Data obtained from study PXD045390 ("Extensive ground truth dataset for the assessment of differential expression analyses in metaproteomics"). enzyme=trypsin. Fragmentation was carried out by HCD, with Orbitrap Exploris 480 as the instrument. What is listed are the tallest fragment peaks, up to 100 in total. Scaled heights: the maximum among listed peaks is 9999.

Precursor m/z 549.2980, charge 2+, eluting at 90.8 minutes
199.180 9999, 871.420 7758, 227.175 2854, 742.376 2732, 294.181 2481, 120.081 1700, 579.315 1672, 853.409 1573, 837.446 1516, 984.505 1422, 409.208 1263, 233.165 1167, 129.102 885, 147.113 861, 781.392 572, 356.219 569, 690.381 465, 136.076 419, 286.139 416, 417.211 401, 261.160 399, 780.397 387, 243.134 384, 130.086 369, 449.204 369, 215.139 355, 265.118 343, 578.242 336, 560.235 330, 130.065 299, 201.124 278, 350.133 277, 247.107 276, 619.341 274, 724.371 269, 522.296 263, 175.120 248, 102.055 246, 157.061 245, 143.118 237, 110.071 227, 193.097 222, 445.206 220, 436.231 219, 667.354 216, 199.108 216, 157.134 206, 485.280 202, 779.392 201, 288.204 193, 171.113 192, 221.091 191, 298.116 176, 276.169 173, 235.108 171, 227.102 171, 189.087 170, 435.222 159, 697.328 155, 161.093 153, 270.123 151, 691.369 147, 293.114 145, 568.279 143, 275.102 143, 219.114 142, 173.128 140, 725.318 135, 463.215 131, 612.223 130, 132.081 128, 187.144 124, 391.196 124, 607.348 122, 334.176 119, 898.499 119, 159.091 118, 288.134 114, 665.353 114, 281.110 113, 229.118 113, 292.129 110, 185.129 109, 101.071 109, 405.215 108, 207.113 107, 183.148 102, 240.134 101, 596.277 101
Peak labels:
- y1, 147.113
- y2, 294.181
- y3, 409.208
- y4, 522.296
- y5, 579.315
- y6, 742.376
- y7, 871.420
- y8, 984.505
- b2, 227.175
- b3, 356.219
- y1-H2O, 129.102
- y1-NH3, 130.086
- y2-H2O, 276.169
- y3-H2O, 391.196
- y6-H2O, 724.371
- y7-H2O, 853.409
- a2, 199.180
- internal GI-CO, 143.118
- internal GI, 171.113
- internal YG-CO, 193.097
- internal ID-CO, 201.124
- internal IE-CO, 215.139
- internal YG, 221.091
- internal ID, 229.118
- internal IE, 243.134
- internal EY-CO, 265.118
- internal EY-H2O, 275.102
- internal GID, 286.139
- internal EY, 293.114
- internal YGI, 334.176
- internal EYG, 350.133
- internal YGID, 449.204
- internal IEYG, 463.215
- imm. E, 102.055
- imm. F, 120.081
- imm. Y, 136.076
Top hit: LIEYGIDFK - confident
Modified residues: none
Chemical formula: C53H80N10O15
Error: +0.9 ppm
Intensity explained: 77%
Measured neutral mass: 1096.581 Da